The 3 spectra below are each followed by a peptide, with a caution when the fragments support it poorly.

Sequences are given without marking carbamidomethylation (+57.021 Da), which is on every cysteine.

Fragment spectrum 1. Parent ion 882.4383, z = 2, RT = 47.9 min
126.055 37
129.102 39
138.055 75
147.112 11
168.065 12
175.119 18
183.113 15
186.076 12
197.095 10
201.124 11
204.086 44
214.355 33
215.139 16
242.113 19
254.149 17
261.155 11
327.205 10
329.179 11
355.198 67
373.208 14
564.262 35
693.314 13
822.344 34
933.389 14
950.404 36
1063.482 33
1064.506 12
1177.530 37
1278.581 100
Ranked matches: {"LSATITNIQEESSENK": "75%"}
Measured neutral mass: 1762.862 Da
Annotated peaks: y1-H2O (129.10) | y1 (147.11) | b2-H2O (183.11) | b2 (201.12) | TI internal (215.14) | b3-H2O (254.15) | y2 (261.16) | ITN internal (329.18) | b4-H2O (355.20) | b4 (373.21) | y5 (564.26) | y7 (822.34) | y8-NH3 (933.39) | y8 (950.40) | y9 (1063.48) | y10 (1177.53) | y11 (1278.58)

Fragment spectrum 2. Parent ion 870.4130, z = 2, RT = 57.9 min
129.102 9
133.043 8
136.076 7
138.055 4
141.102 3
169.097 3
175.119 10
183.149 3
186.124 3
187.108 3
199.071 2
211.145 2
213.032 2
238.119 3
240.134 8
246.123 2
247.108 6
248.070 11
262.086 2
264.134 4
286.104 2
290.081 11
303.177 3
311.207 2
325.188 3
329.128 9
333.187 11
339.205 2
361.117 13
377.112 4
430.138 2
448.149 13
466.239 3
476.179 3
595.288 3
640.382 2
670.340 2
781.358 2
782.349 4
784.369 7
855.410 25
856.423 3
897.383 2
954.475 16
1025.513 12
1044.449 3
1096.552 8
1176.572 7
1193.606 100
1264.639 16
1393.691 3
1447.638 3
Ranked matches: {"VSCEAPAAVANGFYAGR": "75%"}
Measured neutral mass: 1738.811 Da
Annotated peaks: immonium C(cam) (133.04) | immonium Y (136.08) | b2-H2O (169.10) | y1 (175.12) | b2 (187.11) | APA internal (240.13) | SC internal (248.07) | CE-CO internal (262.09) | CE internal (290.08) | y3 (303.18) | b3-H2O (329.13) | PAAV internal (339.21) | CEA internal (361.12) | SCE internal (377.11) | SCEA internal (448.15) | y4 (466.24) | b4 (476.18) | y6 (670.34) | y7 (784.37) | y8 (855.41) | y9 (954.48) | y10 (1025.51) | y11 (1096.55) | y12-NH3 (1176.57) | y12 (1193.61) | y13 (1264.64) | y14 (1393.69)

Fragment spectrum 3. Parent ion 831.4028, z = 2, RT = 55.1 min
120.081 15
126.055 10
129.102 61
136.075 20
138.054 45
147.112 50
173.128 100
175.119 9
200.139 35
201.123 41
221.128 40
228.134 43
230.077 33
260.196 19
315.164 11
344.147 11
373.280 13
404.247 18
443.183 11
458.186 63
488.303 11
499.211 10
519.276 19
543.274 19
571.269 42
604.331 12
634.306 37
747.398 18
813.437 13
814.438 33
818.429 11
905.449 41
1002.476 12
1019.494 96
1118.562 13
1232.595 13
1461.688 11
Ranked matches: {"SINDNVNSALDDASVK": "75%"}
Measured neutral mass: 1660.791 Da
Annotated peaks: y1-H2O (129.10) | y1 (147.11) | a2 (173.13) | IN-CO internal (200.14) | b2 (201.12) | IN internal (228.13) | ND internal (230.08) | b3 (315.16) | y4 (404.25) | y5 (519.28) | y6 (634.31) | y7 (747.40) | y8 (818.43) | y9 (905.45) | y10-NH3 (1002.48) | y10 (1019.49) | y11 (1118.56) | y12 (1232.60) | y14 (1461.69)

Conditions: The sample was taken from Dreissena polymorpha. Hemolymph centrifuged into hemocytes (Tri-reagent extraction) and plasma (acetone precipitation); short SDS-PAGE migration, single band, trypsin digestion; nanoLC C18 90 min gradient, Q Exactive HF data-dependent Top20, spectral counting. Protein cleavage by trypsin. The peptides were measured on Q Exactive HF.